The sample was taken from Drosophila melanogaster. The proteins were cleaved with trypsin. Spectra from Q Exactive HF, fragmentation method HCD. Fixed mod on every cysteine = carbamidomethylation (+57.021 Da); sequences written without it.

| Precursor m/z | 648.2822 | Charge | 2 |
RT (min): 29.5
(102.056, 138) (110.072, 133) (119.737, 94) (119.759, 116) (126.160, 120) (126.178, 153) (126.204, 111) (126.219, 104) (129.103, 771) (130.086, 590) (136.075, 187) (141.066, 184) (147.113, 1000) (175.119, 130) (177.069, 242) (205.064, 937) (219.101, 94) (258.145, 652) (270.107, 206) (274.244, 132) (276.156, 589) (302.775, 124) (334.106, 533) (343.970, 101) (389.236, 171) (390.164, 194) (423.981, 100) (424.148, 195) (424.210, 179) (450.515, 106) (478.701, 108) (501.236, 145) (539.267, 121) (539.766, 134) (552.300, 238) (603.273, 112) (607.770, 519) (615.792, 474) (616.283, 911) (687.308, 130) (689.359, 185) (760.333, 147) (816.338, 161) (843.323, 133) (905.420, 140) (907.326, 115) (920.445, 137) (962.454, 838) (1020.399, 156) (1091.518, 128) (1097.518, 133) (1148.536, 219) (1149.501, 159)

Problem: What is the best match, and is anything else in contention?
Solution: M[+15.9949]GEGSEHYIEK, high, 99%

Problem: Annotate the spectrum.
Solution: y1 (147.113); b2 (205.064); precursor-64^2 (616.283); y8 (962.454); y1-18 (129.103); y2-18 (258.145); y1-17 (130.086); y2 (276.156); b3 (334.106); a2 (177.069); y4 (552.300); y10 (1148.536); b3-64 (270.107); imm(Y) (136.075); y5 (689.359); b2-64 (141.066); y3 (389.236); b9 (1020.399); y7 (905.420); imm(E) (102.056); imm(H) (110.072); b8-64 (843.323); y9 (1091.518); b8 (907.326)

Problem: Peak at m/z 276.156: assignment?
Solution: The ion y2 accounts for m/z 276.156: the last 2 residues (EK), charge 1+.

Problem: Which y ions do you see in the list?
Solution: y1, y2, y3, y4, y5, y7, y8, y9 and y10.

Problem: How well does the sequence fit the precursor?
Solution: m/z (calc) = 648.2823; error = -0.1 ppm.

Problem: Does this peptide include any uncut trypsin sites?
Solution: It has none.